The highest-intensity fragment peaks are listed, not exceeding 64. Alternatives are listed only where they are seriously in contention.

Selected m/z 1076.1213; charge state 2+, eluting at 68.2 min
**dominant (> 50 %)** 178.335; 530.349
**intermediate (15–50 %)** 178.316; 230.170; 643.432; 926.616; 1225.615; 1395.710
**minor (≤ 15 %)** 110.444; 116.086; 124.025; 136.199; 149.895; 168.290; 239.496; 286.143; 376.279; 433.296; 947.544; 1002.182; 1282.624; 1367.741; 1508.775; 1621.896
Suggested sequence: WFQQK(tmt)YDGIILPGK(tmt)
Confidence: 0.99
Chemical formula: C98[13C]8H161N21[15N]2O24; Monoisotopic mass: 2150.2294 Da; Explained intensity: 58%; Cleavages seen: 8 of 13; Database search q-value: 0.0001; Species: Homo sapiens; Precursor neutral mass: 2150.228 Da; Residues whose order the peaks leave open: W1-K5, Y6-D7
Interpreted peaks: 376.279 = y(1) | 433.296 = y(2) | 530.349 = y(3) | 643.432 = y(4) | 926.616 = y(7) | 947.544 = b(5) | 1225.615 = b(7) | 1282.624 = b(8) | 1395.710 = b(9) | 1621.896 = b(11) | 230.170 = tag ion

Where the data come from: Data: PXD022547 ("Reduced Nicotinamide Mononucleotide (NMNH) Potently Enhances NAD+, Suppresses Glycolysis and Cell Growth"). The sample analysed here came from Homo sapiens. Sample conditions: material: cultured cells. Protease used: trypsin. Acquisition: HCD on Orbitrap Fusion Lumos.